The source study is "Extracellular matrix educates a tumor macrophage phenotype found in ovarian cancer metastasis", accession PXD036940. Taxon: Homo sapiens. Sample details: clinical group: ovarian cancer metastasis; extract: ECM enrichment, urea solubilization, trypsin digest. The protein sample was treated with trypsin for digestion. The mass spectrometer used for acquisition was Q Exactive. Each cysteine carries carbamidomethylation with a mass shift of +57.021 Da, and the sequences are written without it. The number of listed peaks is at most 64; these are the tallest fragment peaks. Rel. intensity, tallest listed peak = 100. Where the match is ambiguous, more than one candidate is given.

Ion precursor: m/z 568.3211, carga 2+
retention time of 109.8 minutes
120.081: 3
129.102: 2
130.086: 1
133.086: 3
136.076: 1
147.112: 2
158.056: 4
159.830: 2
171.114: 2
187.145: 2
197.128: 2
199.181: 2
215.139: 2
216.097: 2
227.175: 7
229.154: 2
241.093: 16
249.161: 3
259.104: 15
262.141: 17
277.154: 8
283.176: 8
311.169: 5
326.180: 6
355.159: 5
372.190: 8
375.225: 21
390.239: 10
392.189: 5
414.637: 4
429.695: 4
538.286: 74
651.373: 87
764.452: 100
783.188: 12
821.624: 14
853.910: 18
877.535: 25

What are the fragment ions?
{"y1 +K": 147.112, "y2 +D": 262.141, "y3 +L": 375.225, "y4 +Y": 538.286, "y5 +I": 651.373, "y6 +I": 764.452, "y7 +L": 877.535, "b1 +[Carbamyl]-N": 158.056, "b2 +T": 259.104, "b3 +L": 372.190, "y1-H2O": 129.102, "y1-NH3": 130.086, "b2-H2O": 241.093, "b3-NH3": 355.159, "int TL-CO": 187.145, "int TL-H2O": 197.128, "int LI-CO": 199.181, "int TL": 215.139, "int LI": 227.175, "int IY-CO": 249.161, "int IY": 277.154, "int IIY": 390.239, "imm. Y": 136.076}

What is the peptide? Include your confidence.
[Carbamyl]-NTLIIYLDK
Match probability: 90%
Competing matches: none

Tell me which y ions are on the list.
y1, y2, y3, y4, y5, y6 and y7.

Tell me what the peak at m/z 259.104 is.
The peak at m/z 259.104 belongs to b2, i.e. the first 2 residues (NT), charge 1+.